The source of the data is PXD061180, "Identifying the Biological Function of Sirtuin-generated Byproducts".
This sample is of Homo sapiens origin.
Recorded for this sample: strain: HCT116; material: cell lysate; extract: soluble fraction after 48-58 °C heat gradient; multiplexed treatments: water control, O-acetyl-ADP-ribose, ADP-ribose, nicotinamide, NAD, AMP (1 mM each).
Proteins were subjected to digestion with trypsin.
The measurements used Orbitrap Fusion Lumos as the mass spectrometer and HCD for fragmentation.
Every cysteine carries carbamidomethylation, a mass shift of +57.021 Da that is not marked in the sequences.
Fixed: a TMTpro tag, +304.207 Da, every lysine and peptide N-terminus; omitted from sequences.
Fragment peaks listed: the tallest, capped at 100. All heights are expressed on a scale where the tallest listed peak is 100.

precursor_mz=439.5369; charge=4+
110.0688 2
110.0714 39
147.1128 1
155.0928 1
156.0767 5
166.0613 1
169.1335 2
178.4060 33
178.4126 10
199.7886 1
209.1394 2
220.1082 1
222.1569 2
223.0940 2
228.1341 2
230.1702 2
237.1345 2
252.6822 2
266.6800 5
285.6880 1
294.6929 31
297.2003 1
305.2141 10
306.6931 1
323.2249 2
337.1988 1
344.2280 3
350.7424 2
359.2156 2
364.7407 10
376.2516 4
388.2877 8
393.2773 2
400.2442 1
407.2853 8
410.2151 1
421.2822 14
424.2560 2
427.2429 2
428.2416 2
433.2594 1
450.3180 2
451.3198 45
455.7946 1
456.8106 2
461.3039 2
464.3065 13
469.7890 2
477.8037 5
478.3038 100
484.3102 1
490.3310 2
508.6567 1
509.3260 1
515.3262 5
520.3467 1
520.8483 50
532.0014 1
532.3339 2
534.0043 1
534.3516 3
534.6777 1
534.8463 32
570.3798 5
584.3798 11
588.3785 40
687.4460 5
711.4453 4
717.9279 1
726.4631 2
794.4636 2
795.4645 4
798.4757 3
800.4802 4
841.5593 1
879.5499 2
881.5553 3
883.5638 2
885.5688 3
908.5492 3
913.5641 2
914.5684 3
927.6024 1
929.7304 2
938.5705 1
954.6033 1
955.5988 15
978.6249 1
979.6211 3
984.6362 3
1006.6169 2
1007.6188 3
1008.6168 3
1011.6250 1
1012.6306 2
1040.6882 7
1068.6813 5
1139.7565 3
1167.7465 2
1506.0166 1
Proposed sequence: ARPVINIVHK, probability 99%
Modifications: only the fixed ones
Mass error: +0.5 ppm
Intensity explained: 62%
From protein: Integrin alpha-3 (ITGA3, P26006)
Protein's organism: Homo sapiens
Observed mass: 1754.118 Da
Order not fixed by the main ion series: P3-V4
Interpreted peaks: 110.07 = imm. H; 209.14 = VH-CO internal; 228.13 = IN internal; 237.13 = VH internal; 266.68 = b2 2+; 294.69 = y2 2+; 305.21 = whole tag; 306.69 = b3-NH3 2+; 344.23 = y3 2+; 364.74 = b4 2+; 376.25 = b1; 421.28 = b5 2+; 424.26 = PVIN internal; 451.32 = y1; 469.79 = b6-NH3 2+; 478.30 = b6 2+; 515.33 = b2-NH3; 534.85 = b7 2+; 584.38 = b8 2+; 588.38 = y2; 687.45 = y3; 711.45 = b4-NH3; 841.56 = b5; 914.57 = y5; 927.60 = a6; 938.57 = b6-NH3; 955.60 = b6; 1040.69 = a7; 1068.68 = b7; 1139.76 = a8; 1167.75 = b8